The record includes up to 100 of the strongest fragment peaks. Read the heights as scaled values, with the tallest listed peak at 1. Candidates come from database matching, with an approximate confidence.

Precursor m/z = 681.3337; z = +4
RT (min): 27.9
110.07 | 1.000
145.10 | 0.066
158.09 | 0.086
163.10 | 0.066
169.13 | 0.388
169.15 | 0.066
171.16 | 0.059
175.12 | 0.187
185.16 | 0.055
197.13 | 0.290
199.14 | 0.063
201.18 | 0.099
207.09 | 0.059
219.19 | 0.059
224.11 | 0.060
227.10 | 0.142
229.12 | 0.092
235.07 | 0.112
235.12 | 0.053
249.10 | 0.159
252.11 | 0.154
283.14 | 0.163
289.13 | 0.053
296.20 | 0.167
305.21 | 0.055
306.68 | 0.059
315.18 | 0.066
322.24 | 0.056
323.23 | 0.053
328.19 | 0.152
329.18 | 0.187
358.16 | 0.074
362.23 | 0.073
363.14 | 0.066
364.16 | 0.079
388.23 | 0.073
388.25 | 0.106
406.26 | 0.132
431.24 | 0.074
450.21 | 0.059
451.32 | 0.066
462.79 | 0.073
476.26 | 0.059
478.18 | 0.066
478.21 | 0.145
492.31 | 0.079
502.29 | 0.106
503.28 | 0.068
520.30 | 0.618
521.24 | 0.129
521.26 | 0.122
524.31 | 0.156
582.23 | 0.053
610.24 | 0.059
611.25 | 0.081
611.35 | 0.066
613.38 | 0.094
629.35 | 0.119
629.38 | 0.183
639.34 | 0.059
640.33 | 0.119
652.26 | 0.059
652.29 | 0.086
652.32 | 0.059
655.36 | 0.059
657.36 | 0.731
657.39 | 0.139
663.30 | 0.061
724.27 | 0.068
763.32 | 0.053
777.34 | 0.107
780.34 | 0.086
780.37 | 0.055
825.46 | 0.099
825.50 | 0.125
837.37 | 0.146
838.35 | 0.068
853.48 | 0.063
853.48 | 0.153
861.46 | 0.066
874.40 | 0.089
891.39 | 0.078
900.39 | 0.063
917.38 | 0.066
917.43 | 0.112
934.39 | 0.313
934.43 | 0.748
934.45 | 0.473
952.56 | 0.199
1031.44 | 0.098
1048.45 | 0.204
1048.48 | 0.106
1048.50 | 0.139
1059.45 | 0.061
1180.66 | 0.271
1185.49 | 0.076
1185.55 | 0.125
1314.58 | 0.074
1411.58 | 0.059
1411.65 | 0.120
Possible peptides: {"(itraq8)-TNHPVVIDMPEHNPGQMGGTMR": "99%"}
Modified residues: an iTRAQ 8-plex tag on the N-terminus
Error: -1.3 ppm
Matched intensity: 59%
Bonds covered: 15 of 21
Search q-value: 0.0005
Protein match: CTP synthase (CTPS1, A0ABI8AII8)
Protein's organism: Felis catus
Observed mass: 2721.306 Da
Labelled peaks: 110.07: imm. H | 158.09: y1-NH3 | 169.13: int PV-CO | 175.12: y1 | 197.13: int PV | 199.14: int VV | 224.11: int NH-CO | 227.10: int PE | 229.12: int ID | 235.12: int HP | 252.11: int NH | 283.14: int PGQ | 289.13: y2-NH3 | 296.20: int PVV | 329.18: b3++ | 364.16: int PEH | 406.26: b1 | 478.21: int PEHN | 492.31: a2 | 502.29: b2-H2O | 503.28: b2-NH3 | 520.30: b2 | 521.24: y5 | 524.31: b7-H2O++ | 629.38: a3 | 639.34: b3-H2O | 640.33: b3-NH3 | 652.29: y6 | 657.36: b3 | 763.32: y7-NH3 | 780.34: y7 | 837.37: y8 | 853.48: b5 | 917.38: y9-NH3 | 934.43: y9 | 952.56: b6 | 1031.44: y10-NH3 | 1048.48: y10 | 1180.66: b8 | 1314.58: y12 | 1411.65: y13

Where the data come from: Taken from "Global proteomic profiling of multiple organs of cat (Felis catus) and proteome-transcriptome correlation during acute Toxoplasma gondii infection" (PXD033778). Biological source: Felis catus. Sample conditions: time: 7 days post-infection. Enzyme used for proteolysis: trypsin. Recorded on TripleTOF 5600.